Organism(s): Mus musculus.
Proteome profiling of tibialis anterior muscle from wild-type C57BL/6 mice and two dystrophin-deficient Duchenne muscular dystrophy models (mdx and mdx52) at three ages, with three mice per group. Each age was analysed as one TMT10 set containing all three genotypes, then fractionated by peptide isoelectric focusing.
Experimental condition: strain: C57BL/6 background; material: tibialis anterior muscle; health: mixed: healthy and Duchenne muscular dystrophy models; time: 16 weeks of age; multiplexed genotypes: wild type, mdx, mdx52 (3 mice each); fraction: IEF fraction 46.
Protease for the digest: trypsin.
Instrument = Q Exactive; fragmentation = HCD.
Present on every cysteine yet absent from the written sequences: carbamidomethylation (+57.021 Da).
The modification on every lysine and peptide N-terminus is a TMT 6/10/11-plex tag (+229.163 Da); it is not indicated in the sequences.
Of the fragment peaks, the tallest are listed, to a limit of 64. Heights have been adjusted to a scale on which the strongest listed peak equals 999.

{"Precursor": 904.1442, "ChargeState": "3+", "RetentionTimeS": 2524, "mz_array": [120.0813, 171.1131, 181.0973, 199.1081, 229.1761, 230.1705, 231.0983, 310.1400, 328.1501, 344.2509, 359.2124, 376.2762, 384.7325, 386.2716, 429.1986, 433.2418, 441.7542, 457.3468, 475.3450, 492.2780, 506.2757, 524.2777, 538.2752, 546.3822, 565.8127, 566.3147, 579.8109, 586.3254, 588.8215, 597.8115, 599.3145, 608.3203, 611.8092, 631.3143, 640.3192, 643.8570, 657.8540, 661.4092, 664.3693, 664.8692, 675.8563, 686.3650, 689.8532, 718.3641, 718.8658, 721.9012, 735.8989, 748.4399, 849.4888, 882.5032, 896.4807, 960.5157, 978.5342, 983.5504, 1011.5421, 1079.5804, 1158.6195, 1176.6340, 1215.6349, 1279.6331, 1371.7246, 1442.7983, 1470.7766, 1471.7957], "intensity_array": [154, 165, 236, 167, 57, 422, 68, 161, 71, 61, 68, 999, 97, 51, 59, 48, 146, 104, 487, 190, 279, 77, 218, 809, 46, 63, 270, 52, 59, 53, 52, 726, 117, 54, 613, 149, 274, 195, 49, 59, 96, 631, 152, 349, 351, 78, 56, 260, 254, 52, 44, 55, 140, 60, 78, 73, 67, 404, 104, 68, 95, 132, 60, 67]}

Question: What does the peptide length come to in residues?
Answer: Length: 21 residues.

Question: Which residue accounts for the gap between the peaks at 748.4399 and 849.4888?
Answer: The difference is 101.0489, which corresponds to threonine (T), residue mass 101.0477.

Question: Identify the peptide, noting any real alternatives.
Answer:
1. RVM[Oxidation]AENEFGVGVPTETSDAVK	confident, 99%

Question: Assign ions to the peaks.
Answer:
  120.0813 F immonium
  171.1131 int(AV)
  181.0973 int(PT-H2O)
  199.1081 int(PT)
  230.1705 tag ion
  231.0983 int(TE)
  310.1400 int(PTE-H2O)
  328.1501 int(PTE)
  376.2762 y1
  386.2716 b1
  429.1986 int(PTET)
  457.3468 a2
  475.3450 y2
  538.2752 b7 2+
  546.3822 y3
  579.8109 y9-H2O 2+
  588.8215 y9 2+
  611.8092 b8 2+
  631.3143 b9-H2O 2+
  640.3192 b9 2+
  657.8540 y11-H2O 2+
  661.4092 y4
  689.8532 b10 2+
  718.3641 b11 2+
  718.8658 b11 2+ 13C
  735.8989 y13-H2O 2+
  748.4399 y5
  849.4888 y6
  882.5032 b6-CH4SO
  960.5157 y7-H2O
  978.5342 y7
  1011.5421 b7-CH4SO
  1079.5804 y8
  1158.6195 y9-H2O
  1176.6340 y9
  1215.6349 b9-CH4SO
  1279.6331 b9
  1371.7246 b11-CH4SO
  1471.7957 y13-NH3

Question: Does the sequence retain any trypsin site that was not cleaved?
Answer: 1 left uncut: after R1.

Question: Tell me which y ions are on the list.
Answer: y1, y2, y3, y4, y5, y6, y7, y8 and y9.

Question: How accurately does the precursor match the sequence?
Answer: The deviation from the calculated m/z of 904.1423 is +2.2 ppm.

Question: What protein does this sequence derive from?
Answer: Titin (Ttn, A2ASS6), residues 25977 to 25997.